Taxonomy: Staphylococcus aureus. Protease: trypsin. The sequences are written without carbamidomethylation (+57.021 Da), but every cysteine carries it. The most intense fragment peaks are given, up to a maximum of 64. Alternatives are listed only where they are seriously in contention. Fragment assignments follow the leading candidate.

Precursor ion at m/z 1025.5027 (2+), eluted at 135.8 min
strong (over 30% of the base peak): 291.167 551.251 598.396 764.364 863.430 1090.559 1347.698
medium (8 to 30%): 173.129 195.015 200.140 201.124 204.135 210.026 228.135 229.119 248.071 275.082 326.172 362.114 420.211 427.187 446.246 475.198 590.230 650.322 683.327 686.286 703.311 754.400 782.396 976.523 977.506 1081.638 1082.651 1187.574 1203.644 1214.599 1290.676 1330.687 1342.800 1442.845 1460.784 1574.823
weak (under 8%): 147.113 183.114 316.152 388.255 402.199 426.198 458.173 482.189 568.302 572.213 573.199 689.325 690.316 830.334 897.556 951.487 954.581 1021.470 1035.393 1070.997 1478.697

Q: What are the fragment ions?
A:
m/z 147.113: y1
m/z 204.135: y2
m/z 291.167: y3
m/z 420.211: y4
m/z 551.251: y5
m/z 650.322: y6
m/z 764.364: y7
m/z 863.430: y8
m/z 976.523: y9
m/z 1090.559: y10
m/z 1203.644: y11
m/z 1290.676: y12
m/z 1347.698: y13
m/z 1460.784: y14
m/z 1574.823: y15
m/z 229.119: b2
m/z 316.152: b3
m/z 590.230: b5
m/z 703.311: b6
m/z 1187.574: b11
m/z 402.199: y4-H2O
m/z 458.173: b4-H2O
m/z 572.213: b5-H2O
m/z 573.199: b5-NH3
m/z 686.286: b6-NH3
m/z 830.334: b8-NH3
m/z 201.124: a2
m/z 200.140: internal NL-CO
m/z 228.135: internal NL
m/z 248.071: internal SC
m/z 275.082: internal CN
m/z 362.114: internal SCN
m/z 475.198: internal ISCN

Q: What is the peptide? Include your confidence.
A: DISCNLGSLNIVNVMESGK
Estimated confidence: confident, 99%